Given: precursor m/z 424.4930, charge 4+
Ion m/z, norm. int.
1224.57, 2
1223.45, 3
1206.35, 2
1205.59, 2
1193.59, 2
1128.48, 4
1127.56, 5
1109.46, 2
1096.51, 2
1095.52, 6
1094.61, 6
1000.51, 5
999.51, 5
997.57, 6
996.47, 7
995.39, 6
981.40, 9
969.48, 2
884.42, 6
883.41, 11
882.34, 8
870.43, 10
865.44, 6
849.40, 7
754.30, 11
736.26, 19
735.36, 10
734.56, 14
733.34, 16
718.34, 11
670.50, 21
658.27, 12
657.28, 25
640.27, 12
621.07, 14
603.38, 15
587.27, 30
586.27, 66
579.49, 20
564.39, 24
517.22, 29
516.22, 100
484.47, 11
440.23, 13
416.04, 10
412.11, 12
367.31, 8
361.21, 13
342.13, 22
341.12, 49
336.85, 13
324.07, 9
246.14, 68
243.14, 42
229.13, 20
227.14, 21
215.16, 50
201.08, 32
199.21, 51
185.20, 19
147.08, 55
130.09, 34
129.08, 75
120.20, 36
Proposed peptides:
1) LLEVIKEHFPQDVK (almost certain)
Calculated monoisotopic mass: 1693.9403 Da; Error: +1.5 ppm; Order not shown by the fragments: P10-Q11
Matched peaks: y1 (147.08); y2 (246.14); y3 (361.21); y5 (586.27); y6 (733.34); y6++ (367.31); y7 (870.43); y8 (999.51); y9 (1127.56); y9++ (564.39); y10++ (621.07); y11++ (670.50); b2 (227.14); y1-H2O (129.08); y2-NH3 (229.13); y8-H2O (981.40); a2 (199.21); F immonium (120.20); y5 13C (587.27); y9 13C (1128.48)

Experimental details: Protease: trypsin. Fragment spectra were generated by HCD and measured on Orbitrap Fusion. Expect fragment mass errors of up to 0.5 m/z.